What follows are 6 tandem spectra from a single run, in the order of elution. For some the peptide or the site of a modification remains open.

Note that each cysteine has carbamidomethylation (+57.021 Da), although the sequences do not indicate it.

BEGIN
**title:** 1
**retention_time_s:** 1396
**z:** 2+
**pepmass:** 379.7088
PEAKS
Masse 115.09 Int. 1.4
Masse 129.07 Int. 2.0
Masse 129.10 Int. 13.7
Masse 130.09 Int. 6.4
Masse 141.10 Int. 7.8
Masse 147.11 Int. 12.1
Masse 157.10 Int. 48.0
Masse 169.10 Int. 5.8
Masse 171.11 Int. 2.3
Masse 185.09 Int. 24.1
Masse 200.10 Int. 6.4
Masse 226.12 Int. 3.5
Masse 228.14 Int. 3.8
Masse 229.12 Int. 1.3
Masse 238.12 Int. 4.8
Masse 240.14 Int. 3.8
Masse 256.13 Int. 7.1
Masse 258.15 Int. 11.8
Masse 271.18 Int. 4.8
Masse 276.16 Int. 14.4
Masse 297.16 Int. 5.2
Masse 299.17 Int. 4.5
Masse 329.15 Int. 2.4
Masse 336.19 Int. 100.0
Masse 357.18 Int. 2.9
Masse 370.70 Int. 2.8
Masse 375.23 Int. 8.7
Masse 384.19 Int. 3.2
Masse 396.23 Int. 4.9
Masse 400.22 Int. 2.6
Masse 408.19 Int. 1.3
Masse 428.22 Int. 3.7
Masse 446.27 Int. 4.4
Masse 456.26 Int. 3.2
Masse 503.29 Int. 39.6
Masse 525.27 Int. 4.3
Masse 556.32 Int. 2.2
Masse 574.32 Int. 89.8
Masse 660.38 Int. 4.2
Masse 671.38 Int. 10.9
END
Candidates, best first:
* SPAGAVEK | 99%
Theoretical neutral mass: 757.3970 Da
Matched intensity: 94%
Cleavages seen: 7 of 7
Observed mass: 757.403 Da
Annotated peaks: 129.07 [AG internal]; 129.10 [y1-H2O]; 130.09 [y1-NH3]; 141.10 [PA-CO internal]; 147.11 [y1]; 157.10 [a2]; 169.10 [PA internal]; 171.11 [AV internal]; 185.09 [b2]; 200.10 [AGA internal]; 226.12 [PAG internal]; 228.14 [a3]; 229.12 [VE internal]; 238.12 [b3-H2O]; 256.13 [b3]; 258.15 [y2-H2O]; 276.16 [y2]; 297.16 [PAGA internal]; 299.17 [AGAV internal]; 336.19 [y7^2]; 357.18 [GAVE internal]; 370.70 [p-H2O^2]; 375.23 [y3]; 384.19 [b5]; 396.23 [PAGAV internal]; 446.27 [y4]; 503.29 [y5]; 525.27 [PAGAVE internal]; 556.32 [y6-H2O]; 574.32 [y6]; 671.38 [y7]

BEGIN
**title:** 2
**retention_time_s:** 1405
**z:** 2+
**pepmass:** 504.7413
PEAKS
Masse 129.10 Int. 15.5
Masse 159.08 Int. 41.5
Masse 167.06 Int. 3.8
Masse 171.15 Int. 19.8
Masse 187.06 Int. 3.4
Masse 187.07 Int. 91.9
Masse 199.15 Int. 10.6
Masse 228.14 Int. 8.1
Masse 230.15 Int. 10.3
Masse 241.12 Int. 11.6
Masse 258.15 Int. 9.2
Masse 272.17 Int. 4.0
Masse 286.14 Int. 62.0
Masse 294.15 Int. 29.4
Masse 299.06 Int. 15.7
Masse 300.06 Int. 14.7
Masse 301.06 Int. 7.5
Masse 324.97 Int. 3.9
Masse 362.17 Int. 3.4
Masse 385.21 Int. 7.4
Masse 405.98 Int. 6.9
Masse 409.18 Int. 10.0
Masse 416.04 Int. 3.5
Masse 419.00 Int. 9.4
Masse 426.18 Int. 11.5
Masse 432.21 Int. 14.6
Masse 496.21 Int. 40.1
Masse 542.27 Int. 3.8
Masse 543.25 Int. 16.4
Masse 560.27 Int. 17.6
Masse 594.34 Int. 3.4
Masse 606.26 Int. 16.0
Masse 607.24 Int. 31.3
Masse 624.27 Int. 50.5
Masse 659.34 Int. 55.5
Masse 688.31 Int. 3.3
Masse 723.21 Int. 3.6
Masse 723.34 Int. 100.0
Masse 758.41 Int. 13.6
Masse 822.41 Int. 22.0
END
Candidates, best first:
* DAVVQSDM[Oxidation]K | 99%
Theoretical neutral mass: 1007.4594 Da
Matched intensity: 84%
Cleavages seen: 6 of 8
Observed mass: 1007.468 Da
Annotated peaks: 129.10 [y1-H2O]; 159.08 [a2]; 171.15 [VV-CO internal]; 187.07 [b2]; 199.15 [VV internal]; 228.14 [VQ internal]; 230.15 [y2-CH4SO]; 258.15 [a3]; 286.14 [b3]; 294.15 [y2]; 362.17 [y6^2]; 385.21 [b4]; 409.18 [y3]; 432.21 [y4-CH4SO]; 496.21 [y4]; 560.27 [y5-CH4SO]; 606.26 [y5-H2O]; 607.24 [y5-NH3]; 624.27 [y5]; 659.34 [y6-CH4SO]; 723.34 [y6]; 758.41 [y7-CH4SO]; 822.41 [y7]

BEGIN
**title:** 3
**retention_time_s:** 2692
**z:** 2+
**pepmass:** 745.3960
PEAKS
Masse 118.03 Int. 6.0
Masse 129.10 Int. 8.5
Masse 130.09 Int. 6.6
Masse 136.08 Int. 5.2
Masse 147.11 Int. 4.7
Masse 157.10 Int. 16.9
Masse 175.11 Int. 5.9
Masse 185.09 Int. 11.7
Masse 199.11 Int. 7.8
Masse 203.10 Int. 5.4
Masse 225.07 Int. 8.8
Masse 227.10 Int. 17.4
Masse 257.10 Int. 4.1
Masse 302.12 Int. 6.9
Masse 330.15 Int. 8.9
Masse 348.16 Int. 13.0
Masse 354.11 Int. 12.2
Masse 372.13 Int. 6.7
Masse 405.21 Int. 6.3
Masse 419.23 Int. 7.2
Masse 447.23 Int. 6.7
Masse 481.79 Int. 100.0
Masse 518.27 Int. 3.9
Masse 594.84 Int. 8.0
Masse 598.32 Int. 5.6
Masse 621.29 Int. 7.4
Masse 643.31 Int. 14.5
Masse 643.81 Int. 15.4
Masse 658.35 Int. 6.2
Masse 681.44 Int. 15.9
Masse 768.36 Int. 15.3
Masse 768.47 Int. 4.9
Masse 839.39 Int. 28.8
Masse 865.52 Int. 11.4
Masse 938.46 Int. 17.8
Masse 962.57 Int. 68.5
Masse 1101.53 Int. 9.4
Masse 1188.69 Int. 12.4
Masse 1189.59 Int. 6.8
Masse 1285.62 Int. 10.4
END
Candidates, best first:
* [Acetyl]-VCPEPPSPGPALVK | 90%
Theoretical neutral mass: 1488.7647 Da
Matched intensity: 54%
Cleavages seen: 6 of 13
Observed mass: 1488.777 Da
Annotated peaks: 129.10 [y1-H2O]; 130.09 [y1-NH3]; 147.11 [y1]; 157.10 [PS-CO internal]; 185.09 [PS internal]; 199.11 [PE-CO internal]; 227.10 [PE internal]; 302.12 [b2]; 481.79 [y10^2]; 594.84 [y12^2]; 681.44 [y7]; 768.47 [y8]; 865.52 [y9]; 962.57 [y10]

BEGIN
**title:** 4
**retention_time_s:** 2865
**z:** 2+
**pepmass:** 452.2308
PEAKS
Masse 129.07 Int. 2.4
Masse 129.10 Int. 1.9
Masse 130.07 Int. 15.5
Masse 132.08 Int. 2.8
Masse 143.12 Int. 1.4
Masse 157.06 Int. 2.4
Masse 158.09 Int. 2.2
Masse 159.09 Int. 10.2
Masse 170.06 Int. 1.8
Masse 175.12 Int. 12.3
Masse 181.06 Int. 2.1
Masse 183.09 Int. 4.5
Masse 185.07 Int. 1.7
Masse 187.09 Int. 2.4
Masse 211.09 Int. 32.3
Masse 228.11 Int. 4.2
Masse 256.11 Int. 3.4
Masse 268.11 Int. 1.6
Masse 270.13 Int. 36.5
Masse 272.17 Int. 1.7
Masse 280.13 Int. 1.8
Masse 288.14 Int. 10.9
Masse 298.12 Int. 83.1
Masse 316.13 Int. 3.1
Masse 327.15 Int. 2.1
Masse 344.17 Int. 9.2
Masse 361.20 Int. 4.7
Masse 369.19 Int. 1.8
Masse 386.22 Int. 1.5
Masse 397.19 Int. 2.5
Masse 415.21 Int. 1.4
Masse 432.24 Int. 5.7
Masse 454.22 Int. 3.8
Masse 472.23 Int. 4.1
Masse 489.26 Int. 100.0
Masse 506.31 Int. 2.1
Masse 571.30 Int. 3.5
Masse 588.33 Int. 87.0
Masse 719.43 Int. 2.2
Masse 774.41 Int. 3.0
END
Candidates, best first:
* [Acetyl]-SWVGAWR | 99%
Theoretical neutral mass: 902.4399 Da
Matched intensity: 73%
Cleavages seen: 6 of 6
Observed mass: 902.447 Da
Annotated peaks: 129.07 [GA internal]; 158.09 [y1-NH3]; 159.09 [immonium W]; 175.12 [y1]; 288.14 [a2]; 298.12 [b2-H2O]; 316.13 [b2]; 344.17 [y2-NH3]; 361.20 [y2]; 397.19 [b3-H2O]; 415.21 [y3-NH3]; 432.24 [y3]; 454.22 [b4-H2O]; 472.23 [y4-NH3]; 489.26 [y4]; 571.30 [y5-NH3]; 588.33 [y5]; 774.41 [y6]

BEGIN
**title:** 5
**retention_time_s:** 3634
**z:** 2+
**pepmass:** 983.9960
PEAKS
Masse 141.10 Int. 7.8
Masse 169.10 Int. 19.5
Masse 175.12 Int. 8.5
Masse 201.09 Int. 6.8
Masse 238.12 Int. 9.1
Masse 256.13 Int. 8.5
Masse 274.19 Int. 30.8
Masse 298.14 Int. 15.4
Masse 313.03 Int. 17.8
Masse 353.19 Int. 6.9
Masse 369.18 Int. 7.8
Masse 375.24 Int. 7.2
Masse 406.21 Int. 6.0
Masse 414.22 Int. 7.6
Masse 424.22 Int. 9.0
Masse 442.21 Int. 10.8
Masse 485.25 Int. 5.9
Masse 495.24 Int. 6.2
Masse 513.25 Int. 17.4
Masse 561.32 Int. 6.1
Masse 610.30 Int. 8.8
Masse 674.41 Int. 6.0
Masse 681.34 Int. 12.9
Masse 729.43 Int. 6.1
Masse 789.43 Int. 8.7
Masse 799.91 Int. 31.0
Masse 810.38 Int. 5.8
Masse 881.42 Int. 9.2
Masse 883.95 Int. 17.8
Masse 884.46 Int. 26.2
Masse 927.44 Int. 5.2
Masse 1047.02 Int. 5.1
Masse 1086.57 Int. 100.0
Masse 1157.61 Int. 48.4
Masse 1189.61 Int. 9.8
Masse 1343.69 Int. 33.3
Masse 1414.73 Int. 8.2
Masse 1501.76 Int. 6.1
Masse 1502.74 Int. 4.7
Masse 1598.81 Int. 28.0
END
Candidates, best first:
* AEPAPSAWAPMELQVDVR | 99%
Theoretical neutral mass: 1965.9618 Da
Matched intensity: 77%
Cleavages seen: 11 of 17
Observed mass: 1965.977 Da
Annotated peaks: 141.10 [PA-CO internal]; 169.10 [PA internal]; 175.12 [y1]; 201.09 [b2]; 238.12 [APS-H2O internal]; 256.13 [APS internal]; 274.19 [y2]; 298.14 [b3]; 353.19 [PAPS internal]; 369.18 [b4]; 424.22 [PAPSA internal]; 442.21 [PSAW internal]; 513.25 [PSAWA internal]; 610.30 [PAPSAW internal]; 729.43 [y6]; 799.91 [y14^2]; 810.38 [b8]; 881.42 [b9]; 883.95 [y16^2]; 1086.57 [y9]; 1157.61 [y10]; 1343.69 [y11]; 1414.73 [y12]; 1501.76 [y13]; 1598.81 [y14]

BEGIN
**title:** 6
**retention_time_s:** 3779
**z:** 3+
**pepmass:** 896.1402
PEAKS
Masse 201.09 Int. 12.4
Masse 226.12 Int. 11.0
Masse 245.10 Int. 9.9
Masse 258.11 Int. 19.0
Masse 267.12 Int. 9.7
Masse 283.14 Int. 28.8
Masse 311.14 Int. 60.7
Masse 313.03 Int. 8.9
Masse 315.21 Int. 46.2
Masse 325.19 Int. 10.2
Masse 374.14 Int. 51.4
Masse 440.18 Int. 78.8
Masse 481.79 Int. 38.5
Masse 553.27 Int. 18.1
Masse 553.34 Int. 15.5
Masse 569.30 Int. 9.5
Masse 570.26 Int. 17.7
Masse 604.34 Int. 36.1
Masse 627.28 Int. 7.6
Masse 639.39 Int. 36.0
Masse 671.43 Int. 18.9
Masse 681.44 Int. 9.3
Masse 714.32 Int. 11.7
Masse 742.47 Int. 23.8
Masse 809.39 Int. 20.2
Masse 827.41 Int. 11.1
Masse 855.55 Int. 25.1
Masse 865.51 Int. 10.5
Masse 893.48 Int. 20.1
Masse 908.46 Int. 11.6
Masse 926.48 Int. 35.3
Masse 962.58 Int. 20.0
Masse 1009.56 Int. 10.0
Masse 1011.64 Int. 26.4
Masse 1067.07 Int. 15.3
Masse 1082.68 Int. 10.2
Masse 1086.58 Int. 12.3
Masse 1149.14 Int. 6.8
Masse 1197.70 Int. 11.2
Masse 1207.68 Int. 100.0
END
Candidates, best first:
* QAGAELPMEPVGSLVPTLEQPQVPAK | 60%
Observed mass: 2685.399 Da
Annotated peaks: 201.09 [AE internal]; 226.12 [QP internal]; 258.11 [EQ internal]; 311.14 [b4-NH3]; 315.21 [y3]; 325.19 [PQV internal]; 440.18 [b5-NH3]; 553.27 [b6-NH3]; 553.34 [PVGSLV internal]; 569.30 [PTLEQ internal]; 604.34 [y11^2]; 639.39 [y6]; 1207.68 [y11]

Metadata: Sample: Homo sapiens. Fragmentation was carried out by HCD.